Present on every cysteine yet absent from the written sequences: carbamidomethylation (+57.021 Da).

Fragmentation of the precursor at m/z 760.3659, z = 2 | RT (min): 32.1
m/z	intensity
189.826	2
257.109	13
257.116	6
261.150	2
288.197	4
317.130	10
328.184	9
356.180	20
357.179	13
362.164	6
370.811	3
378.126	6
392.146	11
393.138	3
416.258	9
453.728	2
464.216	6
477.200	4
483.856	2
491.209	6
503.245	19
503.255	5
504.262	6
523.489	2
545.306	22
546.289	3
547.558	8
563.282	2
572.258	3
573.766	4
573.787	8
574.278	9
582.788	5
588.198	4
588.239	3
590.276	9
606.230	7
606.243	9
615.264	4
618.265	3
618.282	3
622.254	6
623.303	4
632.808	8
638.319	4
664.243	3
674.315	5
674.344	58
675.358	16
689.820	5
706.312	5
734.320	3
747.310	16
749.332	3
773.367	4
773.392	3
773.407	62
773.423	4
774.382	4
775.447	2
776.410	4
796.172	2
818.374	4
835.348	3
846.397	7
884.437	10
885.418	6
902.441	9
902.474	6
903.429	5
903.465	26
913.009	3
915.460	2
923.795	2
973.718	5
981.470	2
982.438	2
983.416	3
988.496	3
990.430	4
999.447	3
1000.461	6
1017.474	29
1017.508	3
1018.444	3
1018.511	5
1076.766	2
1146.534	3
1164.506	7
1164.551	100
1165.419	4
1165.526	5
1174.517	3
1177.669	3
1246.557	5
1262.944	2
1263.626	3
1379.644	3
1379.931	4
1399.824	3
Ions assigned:
  416.26 y3 +QLR
  545.31 y4 +E
  674.34 y5 +E
  773.42 y6 +V
  902.47 y7 +E
  1017.47 y8 +D
  1164.55 y9 +F
  582.79 y9^2
  1263.63 y10 +V
  689.82 y11^2 +D
  257.12 b2 +[Acetyl]-VD
  356.18 b3 +V
  503.26 b4 +F
  618.28 b5 +D
  747.31 b6 +E
  846.40 b7 +V
  884.44 y7-H2O
  885.42 y7-NH3
  1000.46 y8-NH3
  1146.53 y9-H2O
  573.77 y9-H2O^2
  574.28 y9-NH3^2
  623.30 y10-H2O^2
  328.18 a3
  392.15 int(FDE)
  477.20 int(DVFD)
First choice: [Acetyl]-VDVFDEVEEQLR [almost certain]
Molecular formula: C66H102N16O25; Theoretical neutral mass: 1518.7202 Da; Error: -1.9 ppm; Share of listed intensity explained: 46%; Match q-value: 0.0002; Residues whose order the peaks leave open: Q10-R12

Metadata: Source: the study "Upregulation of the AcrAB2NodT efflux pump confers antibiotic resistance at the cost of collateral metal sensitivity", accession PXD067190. Sample origin: Caulobacter vibrioides. Sample conditions: material: whole cells (total protein fraction). Peptides were produced with trypsin as the protease. Instrument used: timsTOF Pro.